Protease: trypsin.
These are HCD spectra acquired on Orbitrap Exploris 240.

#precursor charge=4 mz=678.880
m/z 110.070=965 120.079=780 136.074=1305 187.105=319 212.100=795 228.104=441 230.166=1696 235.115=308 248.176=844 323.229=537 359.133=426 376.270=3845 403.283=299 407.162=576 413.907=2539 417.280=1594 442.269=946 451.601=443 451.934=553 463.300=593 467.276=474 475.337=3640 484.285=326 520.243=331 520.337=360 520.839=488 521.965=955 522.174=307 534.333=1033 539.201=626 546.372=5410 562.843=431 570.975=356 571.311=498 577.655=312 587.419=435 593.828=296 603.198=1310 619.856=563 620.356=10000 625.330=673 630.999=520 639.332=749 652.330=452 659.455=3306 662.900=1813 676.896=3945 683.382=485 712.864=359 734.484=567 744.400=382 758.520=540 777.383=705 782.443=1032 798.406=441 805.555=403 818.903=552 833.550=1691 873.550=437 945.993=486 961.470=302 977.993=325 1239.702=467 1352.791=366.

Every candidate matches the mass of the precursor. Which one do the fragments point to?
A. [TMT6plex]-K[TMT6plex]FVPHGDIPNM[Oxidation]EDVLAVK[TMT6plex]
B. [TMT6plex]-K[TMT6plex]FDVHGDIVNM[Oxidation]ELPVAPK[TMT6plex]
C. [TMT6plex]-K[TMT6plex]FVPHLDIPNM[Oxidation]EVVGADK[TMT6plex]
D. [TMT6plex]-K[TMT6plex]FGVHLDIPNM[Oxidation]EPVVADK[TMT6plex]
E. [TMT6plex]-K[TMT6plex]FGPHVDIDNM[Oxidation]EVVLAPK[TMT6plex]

Answer A: [TMT6plex]-K[TMT6plex]FVPHGDIPNM[Oxidation]EDVLAVK[TMT6plex]. Matched ions (b and y): 23 for A, 4 for B, 6 for C, 3 for D and 10 for E.

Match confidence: high
Assignments: 376.270 [y(1)] | 475.337 [y(2)] | 546.372 [y(3)] | 659.455 [y(4)] | 758.520 [y(5)] | 873.550 [y(6)] | 587.419 [b(1)] | 734.484 [b(2)] | 833.550 [b(3)] | 417.280 [b(3)(2+)] | 534.333 [b(5)(2+)] | 562.843 [b(6)(2+)] | 1239.702 [b(7)] | 620.356 [b(7)(2+)] | 413.907 [b(7)(3+)] | 1352.791 [b(8)] | 676.896 [b(8)(2+)] | 451.601 [b(8)(3+)] | 782.443 [b(10)(2+)] | 521.965 [b(10)(3+)] | 570.975 [b(11)(3+)] | 977.993 [b(13)(2+)] | 652.330 [b(13)(3+)] | 805.555 [a(3)] | 212.100 [internal-PN] | 235.115 [internal-PH] | 359.133 [internal-PNM[Oxidation]] | 407.162 [internal-PHGD] | 520.243 [internal-PHGDI] | 603.198 [internal-PNM[Oxidation]ED] | 110.070 [H immonium] | 120.079 [F immonium] | 230.166 [whole tag] | 451.934 [b(8)(3+) isotope] | 571.311 [b(11)(3+) isotope]